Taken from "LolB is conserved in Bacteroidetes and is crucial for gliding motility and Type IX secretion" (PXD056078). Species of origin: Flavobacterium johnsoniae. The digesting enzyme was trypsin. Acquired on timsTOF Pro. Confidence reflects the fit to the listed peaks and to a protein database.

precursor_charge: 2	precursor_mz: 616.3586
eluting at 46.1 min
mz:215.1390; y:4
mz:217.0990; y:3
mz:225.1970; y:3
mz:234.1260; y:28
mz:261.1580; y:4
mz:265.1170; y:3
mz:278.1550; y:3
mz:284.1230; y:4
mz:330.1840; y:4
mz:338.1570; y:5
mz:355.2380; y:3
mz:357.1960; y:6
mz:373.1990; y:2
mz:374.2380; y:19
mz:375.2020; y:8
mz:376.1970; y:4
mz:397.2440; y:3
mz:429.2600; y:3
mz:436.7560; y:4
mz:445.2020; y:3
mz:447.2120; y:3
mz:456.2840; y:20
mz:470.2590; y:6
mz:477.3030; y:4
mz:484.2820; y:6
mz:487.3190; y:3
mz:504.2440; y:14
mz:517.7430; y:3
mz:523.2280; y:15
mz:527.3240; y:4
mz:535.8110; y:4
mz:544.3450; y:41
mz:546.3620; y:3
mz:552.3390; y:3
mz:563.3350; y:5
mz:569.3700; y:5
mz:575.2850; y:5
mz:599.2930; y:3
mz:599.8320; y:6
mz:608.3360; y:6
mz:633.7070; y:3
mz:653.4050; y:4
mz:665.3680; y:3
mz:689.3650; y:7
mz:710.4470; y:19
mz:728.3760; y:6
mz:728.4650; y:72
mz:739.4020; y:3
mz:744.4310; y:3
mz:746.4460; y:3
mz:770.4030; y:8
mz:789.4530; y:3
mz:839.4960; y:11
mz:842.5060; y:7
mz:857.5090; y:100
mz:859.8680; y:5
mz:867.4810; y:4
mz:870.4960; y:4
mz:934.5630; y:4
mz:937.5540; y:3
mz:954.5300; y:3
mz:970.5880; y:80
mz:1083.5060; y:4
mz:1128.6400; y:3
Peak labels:
* 261.1580 = y2 +NK
* 374.2380 = y3 +I
* 487.3190 = y4 +I
* 544.3450 = y5 +G
* 728.4650 = y7 +IA
* 857.5090 = y8 +E
* 429.2600 = y8^2
* 970.5880 = y9 +I
* 375.2020 = b3 +NFI
* 504.2440 = b4 +E
* 527.3240 = y5-17
* 839.4960 = y8-18
* 357.1960 = b3-18
* 954.5300 = b9-17
* 234.1260 = a2
Hits:
* NFIEIAGIINK | 99%
Formula: C57H94N14O16; Precursor mass error: +4.4 ppm; Intensity explained: 62%; Bonds covered: 7 of 10; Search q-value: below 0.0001; Protein: Uncharacterized protein (Fjoh_4367, A5FBP1); Protein positions: 289-299; Species: Flavobacterium johnsoniae; Neutral mass: 1230.703 Da; Stretches of unproven order: N1-F2, I5-A6, N10-K11